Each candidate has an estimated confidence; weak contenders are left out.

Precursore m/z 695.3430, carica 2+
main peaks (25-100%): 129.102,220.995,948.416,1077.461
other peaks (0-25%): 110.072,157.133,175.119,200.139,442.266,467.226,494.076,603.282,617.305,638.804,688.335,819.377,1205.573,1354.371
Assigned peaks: [(157.133, "a2"), (175.119, "y1"), (200.139, "AK internal"), (442.266, "b4"), (603.282, "y10^2"), (617.305, "y5"), (638.804, "y11^2"), (688.335, "y6"), (819.377, "y7"), (948.416, "y8"), (1077.461, "y9")]
Putative peptide: IAKEEMAQENAR (confident, 99%)
Molecular formula: C56H96N18O21S; Calculated mass: 1388.6718 Da; Mass error: -0.3 ppm; Intensity explained: 57%; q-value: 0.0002; Measured neutral mass: 1388.671 Da

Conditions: Peptides were generated by digestion with trypsin. Spectra were acquired on Orbitrap Fusion. Note that fragments of known charge are reported as if singly charged.